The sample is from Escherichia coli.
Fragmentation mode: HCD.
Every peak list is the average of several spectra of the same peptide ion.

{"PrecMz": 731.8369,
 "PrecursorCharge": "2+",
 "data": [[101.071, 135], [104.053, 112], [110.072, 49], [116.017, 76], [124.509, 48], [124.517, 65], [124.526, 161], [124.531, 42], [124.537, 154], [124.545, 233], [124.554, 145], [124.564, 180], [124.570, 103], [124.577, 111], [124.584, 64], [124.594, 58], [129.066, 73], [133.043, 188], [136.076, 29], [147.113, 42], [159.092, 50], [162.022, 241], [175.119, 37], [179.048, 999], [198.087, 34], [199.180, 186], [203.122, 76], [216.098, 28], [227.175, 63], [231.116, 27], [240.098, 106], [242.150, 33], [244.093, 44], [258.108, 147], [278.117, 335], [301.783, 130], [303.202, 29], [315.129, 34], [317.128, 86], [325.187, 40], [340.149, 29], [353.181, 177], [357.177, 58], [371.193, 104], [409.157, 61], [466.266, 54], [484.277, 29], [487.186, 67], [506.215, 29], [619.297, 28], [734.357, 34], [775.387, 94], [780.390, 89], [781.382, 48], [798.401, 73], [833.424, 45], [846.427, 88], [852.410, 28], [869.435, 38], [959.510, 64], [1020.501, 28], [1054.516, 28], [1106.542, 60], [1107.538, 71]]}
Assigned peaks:
mz,ion
101.071,Imm-Q
104.053,Imm-M
133.043,Imm-C(cam)
179.048,y_1
240.098,b_2-H2O
258.108,b_2
278.117,y_2
315.129,ENA internal
317.128,GQM internal
353.181,b_3-H2O
357.177,LEN internal
371.193,b_3
409.157,y_3
466.266,b_4-H2O
484.277,b_4
780.390,b_7-H2O
781.382,b_7-H2O isotope
798.401,b_7
852.410,b_8-NH3
869.435,b_8
1054.516,b_10
Top candidate: EQLLENAAGQMVC[+57.0215] [99%]
Mods: carbamidomethylation on C13
Molecular formula: C59H99N17O22S2
Backbone bonds with an ion: 8 of 12
Protein: Transcriptional regulator MraZ (mraZ, P22186)
Taxon: Escherichia coli
Order taken from the database: E1-Q2, E5-A7, G9-Q10